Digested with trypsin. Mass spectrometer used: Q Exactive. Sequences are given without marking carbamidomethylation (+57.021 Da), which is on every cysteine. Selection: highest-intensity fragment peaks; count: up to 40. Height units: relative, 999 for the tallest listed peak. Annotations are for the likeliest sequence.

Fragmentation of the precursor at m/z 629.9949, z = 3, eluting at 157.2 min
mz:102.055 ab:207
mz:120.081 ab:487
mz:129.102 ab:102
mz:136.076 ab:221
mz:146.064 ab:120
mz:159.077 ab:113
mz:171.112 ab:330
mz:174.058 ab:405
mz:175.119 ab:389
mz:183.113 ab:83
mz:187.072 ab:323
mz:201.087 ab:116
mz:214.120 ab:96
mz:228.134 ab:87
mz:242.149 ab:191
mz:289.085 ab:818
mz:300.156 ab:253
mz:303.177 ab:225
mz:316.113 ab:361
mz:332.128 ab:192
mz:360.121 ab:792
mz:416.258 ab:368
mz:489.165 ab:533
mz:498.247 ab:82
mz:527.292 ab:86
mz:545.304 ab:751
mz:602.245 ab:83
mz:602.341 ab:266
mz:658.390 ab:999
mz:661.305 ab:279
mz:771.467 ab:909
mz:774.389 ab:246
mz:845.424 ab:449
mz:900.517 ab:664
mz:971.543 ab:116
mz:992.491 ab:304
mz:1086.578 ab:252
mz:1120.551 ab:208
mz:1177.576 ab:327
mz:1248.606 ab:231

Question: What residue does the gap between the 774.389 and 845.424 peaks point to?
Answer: The peaks are 71.035 apart, matching alanine (A) with residue mass 71.037.

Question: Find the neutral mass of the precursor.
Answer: Neutral mass = 3 × (m/z − 1.00728) = 1886.963 Da.

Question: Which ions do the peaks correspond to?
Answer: 175.119 is y1, 498.247 is y4, 661.305 is y5, 774.389 is y6, 845.424 is y7, 992.491 is y8, 1120.551 is y10, 1177.576 is y11, 1248.606 is y12, 171.112 is b2, 300.156 is b3, 228.134 is int VGA, 242.149 is int GAL, 102.055 is imm. E, 120.081 is imm. F, 136.076 is imm. Y

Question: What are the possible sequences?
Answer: LGEVGALAGGAFALYEGHR
Match confidence: 99%

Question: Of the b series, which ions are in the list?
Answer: b2 and b3.